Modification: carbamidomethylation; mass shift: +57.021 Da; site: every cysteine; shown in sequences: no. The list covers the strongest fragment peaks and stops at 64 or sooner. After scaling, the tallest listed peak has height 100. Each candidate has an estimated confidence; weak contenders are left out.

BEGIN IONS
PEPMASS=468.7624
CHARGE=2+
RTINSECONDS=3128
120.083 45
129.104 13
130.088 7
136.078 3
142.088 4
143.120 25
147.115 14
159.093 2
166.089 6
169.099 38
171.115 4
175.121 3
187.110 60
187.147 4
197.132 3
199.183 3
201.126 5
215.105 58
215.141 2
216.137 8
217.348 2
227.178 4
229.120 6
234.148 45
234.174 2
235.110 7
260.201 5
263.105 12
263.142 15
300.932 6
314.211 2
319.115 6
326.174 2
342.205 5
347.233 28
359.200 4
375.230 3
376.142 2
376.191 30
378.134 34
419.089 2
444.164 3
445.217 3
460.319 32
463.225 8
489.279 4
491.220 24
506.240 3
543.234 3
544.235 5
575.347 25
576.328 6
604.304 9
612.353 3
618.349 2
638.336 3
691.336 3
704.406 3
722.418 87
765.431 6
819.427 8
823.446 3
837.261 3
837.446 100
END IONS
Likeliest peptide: VDFDLLSK
Match probability: 99%
Molecular formula: C43H69N9O14
Precursor mass error: +14.8 ppm
Cleavages seen: 7 of 7
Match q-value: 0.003
Source protein: DUF1801 domain-containing protein (RAK27_01085, A0AAW9JX18)
Residues: 96-103
Protein's organism: Carnobacterium maltaromaticum
Stretches of unproven order: none
Annotation:
120.083	Imm-F
129.104	y_1-H2O
130.088	y_1-NH3
147.115	y_1
187.110	a_2
199.183	internal LL-CO
201.126	internal LS
215.105	b_2
216.137	y_2-H2O
227.178	internal LL
229.120	internal DL
234.148	y_2
235.110	internal DF-CO
263.105	internal DF
314.211	internal LLS
342.205	internal DLL
347.233	y_3
376.191	internal FDL
378.134	internal DFD
460.319	y_4
489.279	internal FDLL
491.220	internal DFDL
575.347	y_5
704.406	y_6-H2O
722.418	y_6
819.427	y_7-H2O
837.446	y_7

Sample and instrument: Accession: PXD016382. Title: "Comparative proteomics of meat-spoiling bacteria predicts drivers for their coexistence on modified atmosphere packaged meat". Experimental condition: material: bacterial cells; medium: meat simulation medium; time: exponential growth phase. Protease used: trypsin. Spectra from Q Exactive HF-X, fragmentation method HCD.